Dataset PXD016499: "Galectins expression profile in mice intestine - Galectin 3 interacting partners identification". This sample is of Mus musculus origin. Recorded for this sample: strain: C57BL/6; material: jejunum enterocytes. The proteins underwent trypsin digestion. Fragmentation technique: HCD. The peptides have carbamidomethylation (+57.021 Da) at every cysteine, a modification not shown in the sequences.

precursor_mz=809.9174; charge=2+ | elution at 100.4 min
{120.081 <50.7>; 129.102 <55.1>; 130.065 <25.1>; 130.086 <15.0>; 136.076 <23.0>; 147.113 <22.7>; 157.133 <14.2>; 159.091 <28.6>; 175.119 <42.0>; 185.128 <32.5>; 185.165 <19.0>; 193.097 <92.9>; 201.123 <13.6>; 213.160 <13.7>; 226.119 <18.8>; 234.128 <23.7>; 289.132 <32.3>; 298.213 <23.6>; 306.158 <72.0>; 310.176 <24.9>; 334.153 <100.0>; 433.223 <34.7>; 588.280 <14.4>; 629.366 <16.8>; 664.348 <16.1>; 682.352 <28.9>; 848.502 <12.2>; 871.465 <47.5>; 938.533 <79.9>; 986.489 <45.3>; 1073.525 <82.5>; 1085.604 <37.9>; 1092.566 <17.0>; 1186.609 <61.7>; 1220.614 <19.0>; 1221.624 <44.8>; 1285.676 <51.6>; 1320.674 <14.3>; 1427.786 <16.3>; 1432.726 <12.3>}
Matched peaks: 334.153: b2 | 1073.525: y9 | 306.158: a2 | 1186.609: y10 | 1285.676: y11 | 120.081: Imm-F | 871.465: y7 | 986.489: y8 | 175.119: y1 | 433.223: b3 | 159.091: Imm-W | 136.076: Imm-Y | 185.165: internal VL-CO | 588.280: y4 | 213.160: internal VL | 201.123: internal LS
Ranking:
  WFVLSN[Deamidated]GLLSYYR [0.99]
PTMs: deamidation on N6 | Molecular formula: C79H111N17O20 | Explained intensity: 50% | Bond coverage: 7 of 12 | Protein match: Oxysterol-binding protein 1 (Osbp, Q3B7Z2) | Residues: 107-119 | Organism: Mus musculus | Residues whose order the peaks leave open: W1-F2, G7-L9, S10-Y12